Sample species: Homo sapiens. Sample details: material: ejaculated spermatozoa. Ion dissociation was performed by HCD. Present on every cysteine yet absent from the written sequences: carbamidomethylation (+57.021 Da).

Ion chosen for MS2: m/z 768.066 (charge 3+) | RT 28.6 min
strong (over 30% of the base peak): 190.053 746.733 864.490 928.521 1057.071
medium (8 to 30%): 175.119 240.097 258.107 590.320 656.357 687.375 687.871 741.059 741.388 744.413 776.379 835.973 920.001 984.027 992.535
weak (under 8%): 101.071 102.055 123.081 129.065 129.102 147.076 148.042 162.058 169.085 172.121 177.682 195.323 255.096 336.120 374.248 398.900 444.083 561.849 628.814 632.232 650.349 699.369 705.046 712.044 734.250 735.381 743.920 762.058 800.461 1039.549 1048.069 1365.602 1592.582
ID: [+42.0106]-M[+15.9949]EQQGALLKRLAEADSEKAR
Chance of being right: 0.99
Modifications: acetylation on the N-terminus and oxidation on M1 | Formula: C95H164N30O34S | From protein: Outer dense fiber protein 2 (ODF2, Q5BJF6) | Protein positions: 287-306 | Species: Homo sapiens | Neutral mass: 2301.176 Da
Assignments: {"Imm-Q": 101.071, "Imm-E": 102.055, "internal-GA": 129.065, "a1": 162.058, "y1": 175.119, "b1": 190.053, "internal-EQ-H2O": 240.097, "b2-CH4SO": 255.096, "internal-EQ": 258.107, "y3": 374.248, "y5": 590.320, "b5": 632.232, "y12(2+)": 687.375, "y12(2+)+i": 687.871, "b12(2+)": 699.369, "y19(3+)": 705.046, "y13(2+)": 743.920, "parent-CH4SO(3+)": 746.733, "parent-H2O(3+)": 762.058, "y7": 776.379, "y14(2+)": 800.461, "y15(2+)": 835.973, "y16(2+)": 864.490, "y17-NH3(2+)": 920.001, "y17(2+)": 928.521, "y18-NH3(2+)": 984.027, "y18(2+)": 992.535, "y19-H2O(2+)": 1048.069, "y19(2+)": 1057.071}